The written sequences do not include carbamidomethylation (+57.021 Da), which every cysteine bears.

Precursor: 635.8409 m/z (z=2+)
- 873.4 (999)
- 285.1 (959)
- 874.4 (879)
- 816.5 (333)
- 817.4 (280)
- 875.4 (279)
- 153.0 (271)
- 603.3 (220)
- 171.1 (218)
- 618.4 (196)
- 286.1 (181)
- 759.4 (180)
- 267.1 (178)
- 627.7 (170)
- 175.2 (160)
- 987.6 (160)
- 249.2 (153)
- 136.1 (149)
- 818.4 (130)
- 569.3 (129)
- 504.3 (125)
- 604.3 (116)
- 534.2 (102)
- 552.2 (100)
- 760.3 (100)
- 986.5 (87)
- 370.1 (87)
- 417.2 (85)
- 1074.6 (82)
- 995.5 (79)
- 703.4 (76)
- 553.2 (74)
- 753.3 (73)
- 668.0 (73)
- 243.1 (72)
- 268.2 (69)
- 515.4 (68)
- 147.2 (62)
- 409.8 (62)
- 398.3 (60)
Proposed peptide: (+42.01)-AGNLGGGVVSIER, highly likely
Modified residues: acetylation on the N-terminus
Elemental formula: C53H91N17O19
Theoretical neutral mass: 1269.6677 Da
Bond coverage: 10 of 12
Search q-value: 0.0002
From protein: Large ribosomal subunit protein eL22 (rpl22, F1QG80)
Protein's organism: Danio rerio
Measured neutral mass: 1269.667 Da
Matched peaks: 153.0 (b2-H2O); 171.1 (b2); 175.2 (y1); 267.1 (b3-H2O); 285.1 (b3); 370.1 (a4); 398.3 (b4); 417.2 (y3); 504.3 (y4); 552.2 (b7-NH3); 569.3 (b7); 603.3 (y5); 604.3 (y5 isotope); 759.4 (y7); 760.3 (y7 isotope); 816.5 (y8); 873.4 (y9); 986.5 (y10)

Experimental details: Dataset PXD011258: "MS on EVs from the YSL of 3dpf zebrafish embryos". The sample under study is from Danio rerio. Conditions of this sample: material: extracellular vesicles. The protease here was trypsin. Acquired on LTQ Orbitrap with HCD. Low-resolution MS/MS; allow 0.5 m/z on fragment masses.